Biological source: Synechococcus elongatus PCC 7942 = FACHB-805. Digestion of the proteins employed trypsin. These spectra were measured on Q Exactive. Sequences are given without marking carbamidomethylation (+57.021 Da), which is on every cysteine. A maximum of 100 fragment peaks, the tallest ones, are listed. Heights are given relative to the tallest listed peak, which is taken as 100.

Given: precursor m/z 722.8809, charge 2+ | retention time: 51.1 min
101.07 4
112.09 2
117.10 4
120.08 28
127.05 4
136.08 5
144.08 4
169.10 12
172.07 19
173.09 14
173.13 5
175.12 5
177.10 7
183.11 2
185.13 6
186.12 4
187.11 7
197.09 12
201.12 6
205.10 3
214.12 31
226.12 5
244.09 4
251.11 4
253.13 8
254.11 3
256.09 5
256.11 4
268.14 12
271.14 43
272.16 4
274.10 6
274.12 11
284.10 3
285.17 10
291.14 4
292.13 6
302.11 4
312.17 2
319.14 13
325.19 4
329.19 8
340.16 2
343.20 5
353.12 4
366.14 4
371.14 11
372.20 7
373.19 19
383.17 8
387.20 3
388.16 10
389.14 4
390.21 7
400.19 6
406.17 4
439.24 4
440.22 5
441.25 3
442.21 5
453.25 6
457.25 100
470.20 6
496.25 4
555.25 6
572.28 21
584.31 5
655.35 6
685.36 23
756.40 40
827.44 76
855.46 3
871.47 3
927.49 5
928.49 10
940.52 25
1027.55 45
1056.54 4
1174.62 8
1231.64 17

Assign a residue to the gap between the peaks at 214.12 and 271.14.
Difference 57.02, in line with glycine (G) (residue mass 57.02).

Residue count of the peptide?
Its length is 14 residues.

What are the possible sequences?
VNGFSIAAIDQRPG
Est. probability: 99%

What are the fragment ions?
173.09 y2
329.19 y3
457.25 y4
572.28 y5
685.36 y6
756.40 y7
827.44 y8
940.52 y9
1027.55 y10
1174.62 y11
1231.64 y12
214.12 b2
271.14 b3
312.17 y3-NH3
439.24 y4-H2O
440.22 y4-NH3
555.25 y5-NH3
197.09 b2-NH3
253.13 b3-H2O
254.11 b3-NH3
400.19 b4-H2O
855.46 b9-H2O
186.12 a2
144.08 NG-CO internal
172.07 NG internal
173.13 SI-CO internal
177.10 GF-CO internal
183.11 SI-H2O internal
185.13 IA internal
201.12 SI internal
205.10 GF internal
244.09 DQ internal
272.16 SIA internal
274.12 GFS-H2O internal
285.17 QR internal
292.13 GFS internal
319.14 NGF internal
343.20 SIAA internal
406.17 NGFS internal
101.07 imm. Q
112.09 imm. R-NH3
120.08 imm. F

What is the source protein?
DUF3887 domain-containing protein (Synpcc7942_0593, Q31QP4), residues 95 to 108.

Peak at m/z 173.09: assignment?
The peak at m/z 173.09 belongs to y2, i.e. the last 2 residues (PG), charge 1+.

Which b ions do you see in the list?
b2 and b3.

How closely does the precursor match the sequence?
The calculated m/z comes out at 722.8808, for an error of +0.2 ppm.